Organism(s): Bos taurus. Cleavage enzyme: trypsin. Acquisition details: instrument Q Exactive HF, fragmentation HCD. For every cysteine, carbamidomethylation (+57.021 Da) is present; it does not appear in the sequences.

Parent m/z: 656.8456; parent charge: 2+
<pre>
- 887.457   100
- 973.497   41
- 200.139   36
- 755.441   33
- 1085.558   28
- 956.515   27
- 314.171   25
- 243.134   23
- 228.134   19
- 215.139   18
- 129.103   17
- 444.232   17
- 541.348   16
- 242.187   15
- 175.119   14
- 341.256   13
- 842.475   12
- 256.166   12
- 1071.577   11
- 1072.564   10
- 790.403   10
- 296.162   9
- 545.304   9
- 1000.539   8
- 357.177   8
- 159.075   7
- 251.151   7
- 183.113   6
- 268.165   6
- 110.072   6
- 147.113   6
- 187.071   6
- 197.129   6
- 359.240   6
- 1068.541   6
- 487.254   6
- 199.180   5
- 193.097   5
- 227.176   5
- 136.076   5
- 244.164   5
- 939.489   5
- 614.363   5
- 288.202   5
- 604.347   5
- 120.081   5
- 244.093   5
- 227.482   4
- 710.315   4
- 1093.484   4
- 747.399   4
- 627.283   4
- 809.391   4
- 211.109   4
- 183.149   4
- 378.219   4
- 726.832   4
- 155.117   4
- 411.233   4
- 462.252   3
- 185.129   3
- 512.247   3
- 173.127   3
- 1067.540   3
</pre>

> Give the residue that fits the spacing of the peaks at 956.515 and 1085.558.
The residue mass of glutamate (E) is 129.043, which matches the gap of 129.043.

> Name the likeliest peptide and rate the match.
NLENSPLGEALR (prob. 99%)

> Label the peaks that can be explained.
175.12 y1, 200.14 a2, 211.11 b2-NH3, 228.13 b2, 268.17 int(PLG), 288.20 y2, 296.16 int(EAL-H2O), 314.17 int(EAL), 357.18 b3, 359.24 y3, 545.30 y5, 755.44 y7, 842.48 y8, 939.49 y9-NH3, 956.52 y9, 1067.54 y10-H2O, 1068.54 y10-NH3, 1085.56 y10
Probably mixed in: LKVPEWVDTVK [z=2] - 147.11 y1, 242.19 b2, 341.26 b3, 462.25 y4, 747.40 y6, 973.50 y8, 1072.56 y9